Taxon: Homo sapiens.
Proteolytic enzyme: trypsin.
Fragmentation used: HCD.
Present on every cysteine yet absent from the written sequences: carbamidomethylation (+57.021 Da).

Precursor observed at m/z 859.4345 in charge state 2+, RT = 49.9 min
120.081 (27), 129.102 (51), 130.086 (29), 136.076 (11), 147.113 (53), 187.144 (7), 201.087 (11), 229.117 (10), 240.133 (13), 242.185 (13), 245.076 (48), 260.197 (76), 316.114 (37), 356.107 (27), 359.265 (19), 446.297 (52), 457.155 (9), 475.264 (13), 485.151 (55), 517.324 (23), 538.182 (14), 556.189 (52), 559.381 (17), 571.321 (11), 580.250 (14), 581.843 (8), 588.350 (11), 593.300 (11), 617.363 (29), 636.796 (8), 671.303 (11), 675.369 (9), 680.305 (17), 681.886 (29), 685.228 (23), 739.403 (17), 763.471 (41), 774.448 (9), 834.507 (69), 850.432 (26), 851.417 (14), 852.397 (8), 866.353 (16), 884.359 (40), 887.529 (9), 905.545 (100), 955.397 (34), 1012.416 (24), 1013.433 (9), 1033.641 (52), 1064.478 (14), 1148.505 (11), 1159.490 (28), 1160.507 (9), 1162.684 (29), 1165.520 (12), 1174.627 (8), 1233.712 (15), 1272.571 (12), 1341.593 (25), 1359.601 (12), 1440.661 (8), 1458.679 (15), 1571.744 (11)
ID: [Gln->pyro-Glu]-QEDEAEKAAGFISVLK
Certainty: high, 99%
Also possible: nothing close
PTMs: cyclisation to pyroglutamate on the N-terminus | Calculated monoisotopic mass: 1716.8570 Da | Intensity explained: 87% | Cleavages seen: 14 of 15 | Protein match: Solute carrier family 2, facilitated glucose transporter member 5 (SLC2A5, P22732)
Fragment ions: 147.113 -> y1; 260.197 -> y2; 359.265 -> y3; 446.297 -> y4; 559.381 -> y5; 763.471 -> y7; 834.507 -> y8; 905.545 -> y9; 1033.641 -> y10; 517.324 -> y10 2+; 1162.684 -> y11; 581.843 -> y11 2+; 1233.712 -> y12; 617.363 -> y12 2+; 681.886 -> y13 2+; 739.403 -> y14 2+; 356.107 -> b3; 485.151 -> b4; 556.189 -> b5; 685.228 -> b6; 884.359 -> b8; 955.397 -> b9; 1012.416 -> b10; 1159.490 -> b11; 580.250 -> b11 2+; 1272.571 -> b12; 636.796 -> b12 2+; 1359.601 -> b13; 680.305 -> b13 2+; 1458.679 -> b14; 1571.744 -> b15; 129.102 -> y1-H2O; 130.086 -> y1-NH3; 242.185 -> y2-H2O; 887.529 -> y9-H2O; 538.182 -> b5-H2O; 866.353 -> b8-H2O; 1341.593 -> b13-H2O; 671.303 -> b13-H2O 2+; 1440.661 -> b14-H2O; 457.155 -> a4; 850.432 -> precursor-H2O 2+; 201.087 -> internal EA; 245.076 -> internal ED; 316.114 -> internal DEA; 120.081 -> imm. F